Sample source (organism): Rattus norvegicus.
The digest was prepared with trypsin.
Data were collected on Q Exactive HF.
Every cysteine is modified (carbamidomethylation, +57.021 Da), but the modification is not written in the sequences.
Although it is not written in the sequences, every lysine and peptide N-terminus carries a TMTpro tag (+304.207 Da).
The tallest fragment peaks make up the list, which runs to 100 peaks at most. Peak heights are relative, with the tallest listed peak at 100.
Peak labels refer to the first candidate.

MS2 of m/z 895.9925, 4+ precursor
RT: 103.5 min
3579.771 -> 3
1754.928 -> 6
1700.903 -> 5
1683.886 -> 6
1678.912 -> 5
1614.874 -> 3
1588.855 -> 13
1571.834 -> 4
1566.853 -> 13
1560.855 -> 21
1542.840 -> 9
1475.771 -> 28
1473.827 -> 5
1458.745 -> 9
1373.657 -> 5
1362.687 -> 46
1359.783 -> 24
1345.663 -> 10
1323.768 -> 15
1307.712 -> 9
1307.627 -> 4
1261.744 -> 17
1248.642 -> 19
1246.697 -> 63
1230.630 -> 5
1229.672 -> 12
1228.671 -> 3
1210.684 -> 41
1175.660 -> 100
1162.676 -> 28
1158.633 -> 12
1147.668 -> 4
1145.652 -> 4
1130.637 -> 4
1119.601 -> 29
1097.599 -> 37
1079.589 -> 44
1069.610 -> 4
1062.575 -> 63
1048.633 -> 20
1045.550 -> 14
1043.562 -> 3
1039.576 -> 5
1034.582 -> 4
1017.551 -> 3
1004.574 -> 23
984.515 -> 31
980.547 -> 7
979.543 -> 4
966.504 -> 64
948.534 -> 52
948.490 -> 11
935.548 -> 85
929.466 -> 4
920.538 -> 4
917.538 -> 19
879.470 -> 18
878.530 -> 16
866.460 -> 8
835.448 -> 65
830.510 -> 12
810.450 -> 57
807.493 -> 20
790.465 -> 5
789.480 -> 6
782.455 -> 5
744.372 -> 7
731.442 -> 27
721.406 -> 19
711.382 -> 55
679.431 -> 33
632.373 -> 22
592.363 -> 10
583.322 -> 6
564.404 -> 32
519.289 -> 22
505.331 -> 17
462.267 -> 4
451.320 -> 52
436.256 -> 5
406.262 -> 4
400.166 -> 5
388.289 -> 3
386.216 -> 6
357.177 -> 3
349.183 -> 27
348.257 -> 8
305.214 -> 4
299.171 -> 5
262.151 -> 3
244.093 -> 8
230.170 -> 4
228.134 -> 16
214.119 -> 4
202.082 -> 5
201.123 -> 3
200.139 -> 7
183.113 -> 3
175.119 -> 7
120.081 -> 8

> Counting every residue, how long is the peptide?
Residue count: 29.

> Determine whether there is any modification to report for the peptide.
None to report.

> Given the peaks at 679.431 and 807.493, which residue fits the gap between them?
That is a gap of 128.062, so it matches glutamine (Q) (residue mass 128.059).

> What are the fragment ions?
183.113 internal TV-H2O, 200.139 internal NL-CO, 201.123 internal TV, 202.082 internal NS, 214.119 internal VN, 228.134 internal NL, 244.093 internal EN, 299.171 internal NLA, 305.214 tag ion, 357.177 internal ENL, 406.262 b1, 451.320 y1, 505.331 b2, 564.404 y2, 592.363 b3, 679.431 y3, 721.406 b4, 789.480 y4-H2O, 790.465 y4-NH3, 807.493 y4, 835.448 b5, 878.530 y5, 917.538 y6-H2O, 920.538 a6, 935.548 y6, 948.534 b6, 1034.582 a7, 1045.550 b7-NH3, 1048.633 y7, 1062.575 b7, 1145.652 y8-NH3, 1147.668 a8, 1158.633 b8-NH3, 1162.676 y8, 1175.660 b8, 1229.672 b9-NH3, 1246.697 b9, 1261.744 y9, 1359.783 b10, 1473.827 b11, 1542.840 b12-H2O, 1560.855 b12, 1614.874 b13-NH3, 1678.912 y13, 1700.903 b14-H2O

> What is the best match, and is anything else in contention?
TVSENLNLALNSASAIGCTVVNIGAQDLK
Chance of being right: 99%

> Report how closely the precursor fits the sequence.
Since the calculated m/z is 895.9930, the error works out to -0.5 ppm.

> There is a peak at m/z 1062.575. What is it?
m/z 1062.575 = b7; the first 7 residues (TVSENLN), charge 1+.

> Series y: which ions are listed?
y1, y2, y3, y4, y5, y6, y7, y8, y9 and y13.

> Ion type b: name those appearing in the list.
b1, b2, b3, b4, b5, b6, b7, b8, b9, b10, b11 and b12.